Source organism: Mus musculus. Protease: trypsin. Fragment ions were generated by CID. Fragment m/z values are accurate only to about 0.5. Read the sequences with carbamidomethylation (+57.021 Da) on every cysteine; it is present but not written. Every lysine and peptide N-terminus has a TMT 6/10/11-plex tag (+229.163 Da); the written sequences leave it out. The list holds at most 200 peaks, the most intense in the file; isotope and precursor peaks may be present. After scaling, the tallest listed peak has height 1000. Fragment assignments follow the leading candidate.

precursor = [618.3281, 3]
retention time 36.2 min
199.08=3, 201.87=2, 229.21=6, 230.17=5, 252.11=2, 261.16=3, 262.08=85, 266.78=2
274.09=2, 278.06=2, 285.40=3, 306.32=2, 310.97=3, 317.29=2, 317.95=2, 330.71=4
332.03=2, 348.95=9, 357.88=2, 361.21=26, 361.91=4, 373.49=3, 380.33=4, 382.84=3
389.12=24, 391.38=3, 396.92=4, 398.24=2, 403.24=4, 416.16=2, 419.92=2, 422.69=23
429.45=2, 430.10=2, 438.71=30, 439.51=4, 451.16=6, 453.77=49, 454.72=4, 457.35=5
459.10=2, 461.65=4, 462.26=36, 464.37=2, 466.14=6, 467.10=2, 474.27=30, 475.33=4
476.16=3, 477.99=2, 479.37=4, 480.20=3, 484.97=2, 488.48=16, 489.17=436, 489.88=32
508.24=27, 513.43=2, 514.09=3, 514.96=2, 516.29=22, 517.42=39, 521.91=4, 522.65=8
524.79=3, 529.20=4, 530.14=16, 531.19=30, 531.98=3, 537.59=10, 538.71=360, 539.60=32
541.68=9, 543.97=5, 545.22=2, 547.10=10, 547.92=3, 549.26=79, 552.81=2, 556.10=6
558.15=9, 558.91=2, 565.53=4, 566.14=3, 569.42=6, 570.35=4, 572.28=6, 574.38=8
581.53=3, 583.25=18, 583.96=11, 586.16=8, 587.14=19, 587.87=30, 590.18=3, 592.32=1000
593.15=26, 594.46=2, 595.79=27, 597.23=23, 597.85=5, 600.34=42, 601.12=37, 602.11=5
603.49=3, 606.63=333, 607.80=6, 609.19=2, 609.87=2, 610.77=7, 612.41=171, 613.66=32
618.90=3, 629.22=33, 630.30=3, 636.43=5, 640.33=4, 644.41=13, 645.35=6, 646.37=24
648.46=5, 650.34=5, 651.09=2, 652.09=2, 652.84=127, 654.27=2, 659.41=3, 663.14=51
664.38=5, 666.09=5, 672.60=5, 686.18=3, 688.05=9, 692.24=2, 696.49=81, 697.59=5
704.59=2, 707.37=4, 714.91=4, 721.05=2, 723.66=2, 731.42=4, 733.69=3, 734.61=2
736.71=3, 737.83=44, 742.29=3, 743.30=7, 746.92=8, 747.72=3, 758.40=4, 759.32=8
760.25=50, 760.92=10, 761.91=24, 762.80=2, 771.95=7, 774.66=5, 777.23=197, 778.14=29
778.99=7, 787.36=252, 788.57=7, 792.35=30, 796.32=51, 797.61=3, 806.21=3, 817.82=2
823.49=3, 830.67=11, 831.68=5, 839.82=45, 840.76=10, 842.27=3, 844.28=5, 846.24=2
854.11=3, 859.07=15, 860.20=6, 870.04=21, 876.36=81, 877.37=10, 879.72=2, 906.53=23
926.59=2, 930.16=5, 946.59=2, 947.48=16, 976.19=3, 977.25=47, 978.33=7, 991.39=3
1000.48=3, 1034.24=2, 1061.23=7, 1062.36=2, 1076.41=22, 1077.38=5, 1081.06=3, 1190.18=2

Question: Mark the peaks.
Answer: y2 +SR at 262.08, y3 +V at 361.21, y4 +T at 462.26, y5 +S at 549.26, y6 +N at 663.14, y7 +N at 777.23, y7++ at 389.12, y8 +V at 876.36, y8++ at 438.71, y9++ +A at 474.27, b4 at 629.22, b5 +Y at 792.35, b6 +N at 906.53, b7 +A at 977.25, b7++ at 489.17, b8 +V at 1076.41, b8++ at 538.71, b9++ +N at 595.79, b10++ +N at 652.84, b11++ +S at 696.49, b13++ +TV at 796.32, b14++ +S at 839.82, b12-H2O++ at 737.83, b13-H2O++ at 787.36, b4 iso1 at 630.30, y7 iso1 at 778.14, y8 iso1 at 877.37, b7 iso1 at 978.33, b8 iso1 at 1077.38

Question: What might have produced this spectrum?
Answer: QVTAYNAVNNSTVSR - almost certain, 99%